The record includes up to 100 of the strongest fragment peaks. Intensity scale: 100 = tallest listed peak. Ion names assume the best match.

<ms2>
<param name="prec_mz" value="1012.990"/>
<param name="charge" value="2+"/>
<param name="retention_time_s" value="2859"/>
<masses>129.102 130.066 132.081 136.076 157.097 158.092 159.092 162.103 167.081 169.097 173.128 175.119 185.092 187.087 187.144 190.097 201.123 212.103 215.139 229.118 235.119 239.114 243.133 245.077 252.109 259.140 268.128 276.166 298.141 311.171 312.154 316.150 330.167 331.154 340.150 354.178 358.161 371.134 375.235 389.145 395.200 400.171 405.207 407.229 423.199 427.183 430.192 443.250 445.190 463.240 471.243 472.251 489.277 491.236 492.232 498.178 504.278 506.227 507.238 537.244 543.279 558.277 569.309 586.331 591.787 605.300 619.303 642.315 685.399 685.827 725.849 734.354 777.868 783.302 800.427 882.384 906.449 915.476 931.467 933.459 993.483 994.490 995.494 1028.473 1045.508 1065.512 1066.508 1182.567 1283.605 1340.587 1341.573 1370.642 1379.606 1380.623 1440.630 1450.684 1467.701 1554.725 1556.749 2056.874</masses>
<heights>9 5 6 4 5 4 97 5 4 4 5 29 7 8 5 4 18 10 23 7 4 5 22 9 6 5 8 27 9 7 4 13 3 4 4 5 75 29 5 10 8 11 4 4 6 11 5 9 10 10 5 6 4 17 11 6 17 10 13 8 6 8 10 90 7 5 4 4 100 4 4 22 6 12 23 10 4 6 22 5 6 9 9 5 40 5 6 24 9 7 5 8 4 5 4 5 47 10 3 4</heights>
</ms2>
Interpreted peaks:
157.097,int(SP-CO)
158.092,y1-NH3
167.081,int(SP-H2O)
173.128,int(LS-CO)
175.119,y1
185.092,int(SP)
201.123,int(LS)
212.103,int(PN)
215.139,a2
229.118,int(DL)
239.114,int(TH)
243.133,b2
245.077,int(ED)
252.109,int(HN)
259.140,y2-NH3
276.166,y2
298.141,int(DLS-H2O)
311.171,int(VPN)
312.154,int(DVP)
316.150,int(DLS)
330.167,a3
340.150,b3-H2O
358.161,b3
375.235,y3
423.199,int(PSTH)
443.250,a4
445.190,int(EDLS)
471.243,b4
472.251,y4-NH3
489.277,y4
498.178,int(HNMD)
537.244,int(PSTHN)
558.277,b5
569.309,y5-NH3
586.331,y5
591.787,y10^2
642.315,y11^2
685.399,y6
685.827,y12^2
734.354,y13^2
777.868,y14^2
800.427,y7
931.467,y8
1028.473,y9-NH3
1045.508,y9
1182.567,y10
1283.605,y11
1340.587,b12
1370.642,y12
1450.684,y13-NH3
1467.701,y13
1554.725,y14
Top hit: LEDLSPSTHNMDVPNVTR, probability 99%
Modified residues: none; Monoisotopic mass: 2023.9633 Da; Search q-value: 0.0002; Measured neutral mass: 2023.965 Da
Probably mixed in: DSWVPAGQHPNYGEDGEEASSTVDVETR/3 at m/z 1011.44, with b3 389.145, y3 405.207, y4 504.278, y5 619.303, y8 906.449, y9 993.483

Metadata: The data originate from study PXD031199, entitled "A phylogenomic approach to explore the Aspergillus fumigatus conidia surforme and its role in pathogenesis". Trypsin shaving of the conidial surface of four Aspergillus species (A. fumigatus, A. fischeri, A. oerlinghausenensis, A. lentulus) in resting and swollen (4 h germinated) conidia. The aim is to find surface proteins unique to A. fumigatus. Three biological replicates per species. Experimental condition: material: conidial surface peptides (trypsin shaving); medium: potato dextrose agar. Protease used: trypsin. Acquisition was done on Q Exactive HF.